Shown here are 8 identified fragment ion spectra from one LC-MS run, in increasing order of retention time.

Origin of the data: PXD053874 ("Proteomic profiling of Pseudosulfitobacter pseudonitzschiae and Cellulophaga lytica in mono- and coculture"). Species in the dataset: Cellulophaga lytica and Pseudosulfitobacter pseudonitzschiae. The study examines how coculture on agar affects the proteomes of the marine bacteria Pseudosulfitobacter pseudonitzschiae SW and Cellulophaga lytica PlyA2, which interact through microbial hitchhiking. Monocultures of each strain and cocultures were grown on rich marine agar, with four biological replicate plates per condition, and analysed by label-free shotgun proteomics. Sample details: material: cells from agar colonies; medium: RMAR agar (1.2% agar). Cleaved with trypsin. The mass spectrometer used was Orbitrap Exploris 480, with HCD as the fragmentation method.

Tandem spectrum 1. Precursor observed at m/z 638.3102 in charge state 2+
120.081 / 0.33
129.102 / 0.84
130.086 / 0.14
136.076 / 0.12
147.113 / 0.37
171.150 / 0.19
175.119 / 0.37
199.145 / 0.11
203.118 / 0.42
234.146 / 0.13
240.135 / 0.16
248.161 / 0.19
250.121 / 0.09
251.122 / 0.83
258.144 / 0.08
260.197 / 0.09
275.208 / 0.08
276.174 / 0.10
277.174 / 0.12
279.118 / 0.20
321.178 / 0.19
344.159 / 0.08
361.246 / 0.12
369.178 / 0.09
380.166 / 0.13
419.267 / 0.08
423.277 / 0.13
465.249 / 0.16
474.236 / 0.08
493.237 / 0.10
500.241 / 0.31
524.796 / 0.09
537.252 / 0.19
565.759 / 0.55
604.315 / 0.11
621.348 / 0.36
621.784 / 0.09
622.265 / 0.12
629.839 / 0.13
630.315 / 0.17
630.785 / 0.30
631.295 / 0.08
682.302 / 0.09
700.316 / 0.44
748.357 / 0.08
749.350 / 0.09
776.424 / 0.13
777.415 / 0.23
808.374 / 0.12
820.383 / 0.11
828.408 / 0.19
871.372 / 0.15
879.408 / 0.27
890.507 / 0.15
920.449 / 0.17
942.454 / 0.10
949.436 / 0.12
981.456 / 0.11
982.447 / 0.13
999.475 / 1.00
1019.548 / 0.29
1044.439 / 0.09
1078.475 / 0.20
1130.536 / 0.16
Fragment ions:
y1: 147.11
y2: 260.20
y7: 748.36
b2: 199.15
b7: 700.32
y1-H2O: 129.10
y1-NH3: 130.09
b7-H2O: 682.30
a2: 171.15
Peptide call: VVEEAGDSDNLK 90%
Further peaks fit a co-eluting peptide: FMGNKYSESSK (2+, m/z 639.30): y2 234.15, b2 279.12, y3 321.18, y5 537.25, y7 828.41, y8 942.45, y9 999.48

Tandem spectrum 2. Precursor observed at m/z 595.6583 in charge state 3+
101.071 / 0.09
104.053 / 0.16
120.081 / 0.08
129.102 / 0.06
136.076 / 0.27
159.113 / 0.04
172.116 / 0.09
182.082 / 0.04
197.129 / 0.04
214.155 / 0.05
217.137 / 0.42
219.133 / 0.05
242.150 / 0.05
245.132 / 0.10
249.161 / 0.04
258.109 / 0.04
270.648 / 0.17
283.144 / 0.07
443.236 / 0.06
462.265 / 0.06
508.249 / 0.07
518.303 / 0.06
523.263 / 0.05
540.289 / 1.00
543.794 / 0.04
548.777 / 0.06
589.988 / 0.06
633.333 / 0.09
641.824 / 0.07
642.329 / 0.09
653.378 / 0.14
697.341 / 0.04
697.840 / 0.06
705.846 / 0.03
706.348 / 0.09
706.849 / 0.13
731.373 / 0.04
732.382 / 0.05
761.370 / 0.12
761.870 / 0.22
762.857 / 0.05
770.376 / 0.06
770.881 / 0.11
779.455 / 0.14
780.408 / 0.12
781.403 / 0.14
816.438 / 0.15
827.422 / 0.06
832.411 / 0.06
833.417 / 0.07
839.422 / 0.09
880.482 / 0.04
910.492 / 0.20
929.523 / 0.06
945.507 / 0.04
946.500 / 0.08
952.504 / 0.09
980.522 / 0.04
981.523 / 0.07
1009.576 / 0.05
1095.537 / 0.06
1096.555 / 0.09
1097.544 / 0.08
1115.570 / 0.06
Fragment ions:
y4: 443.24
y5: 540.29
y5²⁺: 270.65
y6: 653.38
y7: 816.44
y8: 929.52
b2: 242.15
y5-NH3: 523.26
b7-NH3: 839.42
b8-NH3: 952.50
b9-NH3: 1115.57
a1: 101.07
a2: 214.16
immonium Y: 136.08
Peptide call: QLDEKLEIYIPNGPR 90%
Further peaks fit a co-eluting peptide: MLQESVDSLFDNTRK (3+, m/z 594.96): b2 245.13, y4 518.30, y5 633.33, y8 980.52, y9 1095.54

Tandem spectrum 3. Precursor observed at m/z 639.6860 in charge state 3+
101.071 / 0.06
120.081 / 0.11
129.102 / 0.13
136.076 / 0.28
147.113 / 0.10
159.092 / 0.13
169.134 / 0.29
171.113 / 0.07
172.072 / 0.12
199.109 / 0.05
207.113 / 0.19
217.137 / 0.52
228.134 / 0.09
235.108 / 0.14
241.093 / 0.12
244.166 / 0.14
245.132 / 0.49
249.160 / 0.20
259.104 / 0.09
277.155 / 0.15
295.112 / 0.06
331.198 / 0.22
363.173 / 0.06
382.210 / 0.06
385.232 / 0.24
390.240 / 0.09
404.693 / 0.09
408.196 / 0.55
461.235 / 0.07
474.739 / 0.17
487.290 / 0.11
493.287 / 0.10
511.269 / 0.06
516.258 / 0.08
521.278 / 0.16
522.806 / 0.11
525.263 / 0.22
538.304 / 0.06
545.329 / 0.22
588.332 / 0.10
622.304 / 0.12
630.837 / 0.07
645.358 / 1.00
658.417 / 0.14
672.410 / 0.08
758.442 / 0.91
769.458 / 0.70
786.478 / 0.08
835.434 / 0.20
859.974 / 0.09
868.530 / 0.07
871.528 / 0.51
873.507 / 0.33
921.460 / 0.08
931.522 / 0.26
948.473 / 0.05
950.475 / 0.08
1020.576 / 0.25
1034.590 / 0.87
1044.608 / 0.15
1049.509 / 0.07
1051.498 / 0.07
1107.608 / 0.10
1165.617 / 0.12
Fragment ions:
y1: 147.11
y7: 672.41
y8: 769.46
y8²⁺: 385.23
y9: 868.53
y17²⁺: 859.97
b2: 199.11
b7: 622.30
b8²⁺: 404.69
b9: 921.46
b9²⁺: 461.24
b10: 1049.51
b10²⁺: 525.26
y1-H2O: 129.10
b10-H2O²⁺: 516.26
a2: 171.11
a3: 228.13
immonium Q: 101.07
immonium W: 159.09
Peptide call: TPGGTAHWLQVPGINIAGK 90%
Further peaks fit a co-eluting peptide: LMYLLGTGVSPK (2+, m/z 639.86): y2 244.17, b2 245.13, y3 331.20, b3 408.20, y5 487.29, b4 521.28, y7 645.36, y8 758.44, y9 871.53, y10 1034.59

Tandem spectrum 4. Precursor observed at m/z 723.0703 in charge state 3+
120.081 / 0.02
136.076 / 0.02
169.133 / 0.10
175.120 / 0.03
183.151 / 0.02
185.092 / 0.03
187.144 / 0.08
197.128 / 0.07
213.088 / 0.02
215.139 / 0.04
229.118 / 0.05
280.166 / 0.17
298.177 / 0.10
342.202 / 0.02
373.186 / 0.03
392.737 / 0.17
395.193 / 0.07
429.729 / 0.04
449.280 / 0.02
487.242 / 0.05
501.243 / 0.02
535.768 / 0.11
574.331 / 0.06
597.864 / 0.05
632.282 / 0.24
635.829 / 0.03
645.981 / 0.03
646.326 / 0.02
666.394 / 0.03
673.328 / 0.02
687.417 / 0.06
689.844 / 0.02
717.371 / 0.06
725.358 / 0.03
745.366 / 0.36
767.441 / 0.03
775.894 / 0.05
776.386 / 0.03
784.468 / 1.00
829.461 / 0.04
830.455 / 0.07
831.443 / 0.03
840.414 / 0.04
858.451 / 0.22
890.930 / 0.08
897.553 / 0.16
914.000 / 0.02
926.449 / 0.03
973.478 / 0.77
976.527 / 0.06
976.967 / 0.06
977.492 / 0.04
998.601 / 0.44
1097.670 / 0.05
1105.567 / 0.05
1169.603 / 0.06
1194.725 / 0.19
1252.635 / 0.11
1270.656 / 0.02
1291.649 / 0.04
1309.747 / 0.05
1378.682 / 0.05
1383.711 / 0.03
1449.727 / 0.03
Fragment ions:
y1: 175.12
y5: 574.33
y6: 687.42
y7: 784.47
y7²⁺: 392.74
y8: 897.55
y8²⁺: 449.28
y9: 998.60
y10: 1097.67
y11: 1194.73
y11²⁺: 597.86
y12: 1309.75
b5: 501.24
b6: 632.28
b7: 745.37
b7²⁺: 373.19
b8: 858.45
b8²⁺: 429.73
b9: 973.48
b9²⁺: 487.24
b10²⁺: 535.77
b11: 1169.60
b12: 1270.66
b12²⁺: 635.83
y7-NH3: 767.44
b12-H2O: 1252.64
a7: 717.37
a8: 830.46
int PV-CO: 169.13
int DP-CO: 185.09
int TL-CO: 187.14
int PV: 197.13
int DP: 213.09
int TL: 215.14
int ID: 229.12
int PVT-H2O: 280.17
int PVT: 298.18
int IID: 342.20
Peptide call: RAESGMIIDPVTLPLNSVVR 99%

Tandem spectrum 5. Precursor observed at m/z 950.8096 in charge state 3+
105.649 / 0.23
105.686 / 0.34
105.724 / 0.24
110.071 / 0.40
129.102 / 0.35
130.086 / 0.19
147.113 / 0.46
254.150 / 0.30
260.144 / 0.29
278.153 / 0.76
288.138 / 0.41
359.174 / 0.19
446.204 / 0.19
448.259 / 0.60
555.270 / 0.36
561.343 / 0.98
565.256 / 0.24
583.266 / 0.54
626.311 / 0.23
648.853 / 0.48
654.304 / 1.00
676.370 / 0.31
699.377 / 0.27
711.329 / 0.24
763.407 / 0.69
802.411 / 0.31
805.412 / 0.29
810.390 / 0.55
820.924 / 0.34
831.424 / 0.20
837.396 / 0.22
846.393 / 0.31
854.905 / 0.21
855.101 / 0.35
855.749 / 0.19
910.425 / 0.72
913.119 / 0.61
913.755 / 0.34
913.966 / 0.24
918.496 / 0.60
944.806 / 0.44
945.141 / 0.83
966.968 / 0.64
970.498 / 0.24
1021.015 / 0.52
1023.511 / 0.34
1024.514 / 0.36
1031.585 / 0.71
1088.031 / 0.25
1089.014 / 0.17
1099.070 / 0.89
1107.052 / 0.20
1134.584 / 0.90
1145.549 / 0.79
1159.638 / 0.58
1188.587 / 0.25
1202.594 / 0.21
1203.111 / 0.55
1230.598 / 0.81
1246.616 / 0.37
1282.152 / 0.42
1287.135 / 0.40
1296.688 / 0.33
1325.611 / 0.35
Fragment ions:
y1: 147.11
y2: 278.15
y4: 448.26
y5: 561.34
y6: 676.37
y7: 805.41
y8: 918.50
y9: 1031.59
y10: 1159.64
y11: 1296.69
y11²⁺: 648.85
y12²⁺: 699.38
y14²⁺: 763.41
y15²⁺: 820.92
y18²⁺: 970.50
y19²⁺: 1021.02
y21²⁺: 1099.07
y22²⁺: 1134.58
y23²⁺: 1203.11
y24²⁺: 1246.62
y24³⁺: 831.42
y25²⁺: 1282.15
y25³⁺: 855.10
y26³⁺: 913.12
b2: 288.14
b3: 359.17
b4: 446.20
b5: 583.27
b6: 654.30
b7: 711.33
b8: 810.39
b10: 1024.51
b13: 1325.61
b17²⁺: 846.39
b18²⁺: 910.43
b19²⁺: 966.97
b20²⁺: 1023.51
b21²⁺: 1088.03
b22²⁺: 1145.55
b24²⁺: 1230.60
b25²⁺: 1287.14
y1-H2O: 129.10
y1-NH3: 130.09
b5-H2O: 565.26
b17-H2O²⁺: 837.40
a2: 260.14
a5: 555.27
a6: 626.31
precursor-H2O³⁺: 944.81
precursor-NH3³⁺: 945.14
immonium H: 110.07
Peptide call: IC[+71.0371]ASHAGVTLGEDGATHQILEDIGLMK 90%

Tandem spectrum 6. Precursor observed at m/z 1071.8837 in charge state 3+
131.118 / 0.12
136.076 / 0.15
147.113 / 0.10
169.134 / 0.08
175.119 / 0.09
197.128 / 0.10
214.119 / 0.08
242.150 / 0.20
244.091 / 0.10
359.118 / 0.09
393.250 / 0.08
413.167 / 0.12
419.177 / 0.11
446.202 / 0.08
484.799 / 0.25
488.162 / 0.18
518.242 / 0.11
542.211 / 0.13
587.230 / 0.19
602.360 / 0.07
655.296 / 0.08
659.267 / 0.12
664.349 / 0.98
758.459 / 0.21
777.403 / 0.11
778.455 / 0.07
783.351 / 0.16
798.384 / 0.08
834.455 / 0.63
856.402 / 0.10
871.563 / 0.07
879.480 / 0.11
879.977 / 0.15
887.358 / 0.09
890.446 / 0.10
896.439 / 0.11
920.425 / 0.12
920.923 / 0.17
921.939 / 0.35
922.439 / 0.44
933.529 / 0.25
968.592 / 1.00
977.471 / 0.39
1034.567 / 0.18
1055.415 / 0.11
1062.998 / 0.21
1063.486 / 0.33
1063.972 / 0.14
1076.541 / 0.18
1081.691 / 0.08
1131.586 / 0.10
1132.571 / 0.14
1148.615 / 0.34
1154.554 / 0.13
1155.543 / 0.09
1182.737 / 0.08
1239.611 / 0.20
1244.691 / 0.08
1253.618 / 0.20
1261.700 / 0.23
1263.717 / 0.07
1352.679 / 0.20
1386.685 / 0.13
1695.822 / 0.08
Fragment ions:
y1: 147.11
y3: 393.25
y3²⁺: 197.13
y5: 664.35
y7: 834.46
y8: 933.53
y9: 1034.57
y10: 1148.62
y11: 1261.70
b3: 214.12
b11: 1154.55
b12: 1253.62
b13: 1352.68
b15²⁺: 798.38
b17²⁺: 920.43
y10-NH3: 1131.59
b5-H2O: 446.20
int NED: 359.12
int PC[+71.0371]F: 419.18
int NEDE: 488.16
int PC[+71.0371]FV: 518.24
immonium Y: 136.08
b17²⁺ 13C: 920.92
Peptide call: AAASYYLNKGDVVNEDEIINTVGLPC[+71.0371]FVK 90%

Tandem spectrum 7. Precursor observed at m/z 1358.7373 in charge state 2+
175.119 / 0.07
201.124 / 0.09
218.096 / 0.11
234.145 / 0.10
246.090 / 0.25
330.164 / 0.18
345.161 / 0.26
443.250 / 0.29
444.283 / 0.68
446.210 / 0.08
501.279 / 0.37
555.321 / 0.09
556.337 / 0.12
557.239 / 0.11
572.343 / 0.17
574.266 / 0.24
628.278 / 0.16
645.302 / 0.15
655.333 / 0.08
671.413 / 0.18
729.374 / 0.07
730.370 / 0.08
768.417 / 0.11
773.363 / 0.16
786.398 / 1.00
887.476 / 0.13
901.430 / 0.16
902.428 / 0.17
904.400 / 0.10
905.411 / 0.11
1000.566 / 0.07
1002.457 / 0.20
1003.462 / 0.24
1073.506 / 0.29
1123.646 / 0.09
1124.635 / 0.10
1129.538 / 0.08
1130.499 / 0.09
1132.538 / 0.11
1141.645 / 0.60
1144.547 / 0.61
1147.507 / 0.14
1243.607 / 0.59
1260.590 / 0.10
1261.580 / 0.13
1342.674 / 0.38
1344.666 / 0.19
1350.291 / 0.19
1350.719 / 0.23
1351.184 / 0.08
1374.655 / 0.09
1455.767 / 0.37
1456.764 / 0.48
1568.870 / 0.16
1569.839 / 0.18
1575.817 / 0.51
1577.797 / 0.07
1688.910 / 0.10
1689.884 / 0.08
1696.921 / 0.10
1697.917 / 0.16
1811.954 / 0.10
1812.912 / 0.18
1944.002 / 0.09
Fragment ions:
y2: 234.15
y4: 444.28
y5: 572.34
y6: 671.41
y8: 887.48
y9: 1000.57
y14: 1575.82
y15: 1688.91
b2: 201.12
b3: 330.16
b4: 443.25
b5: 556.34
b10: 1141.65
y5-NH3: 555.32
b7-H2O: 768.42
b10-H2O: 1123.65
b10-NH3: 1124.64
b16-H2O: 1811.95
Peptide call: SIELITENKLPFEAMITDVQPLSK 99%
Further peaks fit a co-eluting peptide: NMVTGAAQMDGAILVVAATDGPMPQTR (2+, m/z 1358.17): y1 175.12, b2 246.09, b3 345.16, b4 446.21, y4 501.28, b6 574.27, b7 645.30, y6 729.37, b8 773.36, y7 786.40, b9 904.40, y10 1073.51, y11 1144.55, y12 1243.61, y13 1342.67, y14 1455.77

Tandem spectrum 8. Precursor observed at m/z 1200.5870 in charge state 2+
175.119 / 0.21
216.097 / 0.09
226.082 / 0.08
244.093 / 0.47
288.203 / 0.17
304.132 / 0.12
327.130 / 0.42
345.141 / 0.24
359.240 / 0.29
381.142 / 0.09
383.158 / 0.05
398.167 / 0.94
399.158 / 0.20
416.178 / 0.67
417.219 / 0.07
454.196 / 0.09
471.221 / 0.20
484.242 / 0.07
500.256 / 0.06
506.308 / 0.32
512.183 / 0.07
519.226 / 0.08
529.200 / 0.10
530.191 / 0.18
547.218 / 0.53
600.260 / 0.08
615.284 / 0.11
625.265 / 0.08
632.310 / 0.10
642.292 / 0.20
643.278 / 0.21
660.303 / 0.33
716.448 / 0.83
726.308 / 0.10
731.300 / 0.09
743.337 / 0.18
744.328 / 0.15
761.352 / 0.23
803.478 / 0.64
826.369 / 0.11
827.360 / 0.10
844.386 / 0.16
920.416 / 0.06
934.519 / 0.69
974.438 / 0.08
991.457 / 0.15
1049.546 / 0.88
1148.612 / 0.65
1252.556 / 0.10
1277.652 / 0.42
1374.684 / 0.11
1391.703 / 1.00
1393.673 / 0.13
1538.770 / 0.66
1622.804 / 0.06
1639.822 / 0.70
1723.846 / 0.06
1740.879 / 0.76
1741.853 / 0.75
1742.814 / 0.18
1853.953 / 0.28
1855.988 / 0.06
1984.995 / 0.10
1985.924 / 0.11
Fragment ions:
y1: 175.12
y2: 288.20
y3: 359.24
y4: 506.31
y6: 716.45
y7: 803.48
y8: 934.52
y9: 1049.55
y10: 1148.61
y11: 1277.65
y12: 1391.70
y13: 1538.77
y14: 1639.82
y15: 1740.88
y16: 1853.95
y17: 1985.00
b2: 244.09
b3: 345.14
b4: 416.18
b5: 547.22
b6: 660.30
b7: 761.35
b11: 1252.56
y12-NH3: 1374.68
y14-NH3: 1622.80
y15-NH3: 1723.85
b2-H2O: 226.08
b3-H2O: 327.13
b4-H2O: 398.17
b5-NH3: 530.19
b6-H2O: 642.29
b6-NH3: 643.28
b7-H2O: 743.34
b7-NH3: 744.33
b8-H2O: 844.39
b9-H2O: 991.46
a2: 216.10
a5: 519.23
a6: 632.31
int TAM: 304.13
int TAML: 417.22
Peptide call: NETAMLTTFNEVDMSPIFALR 99%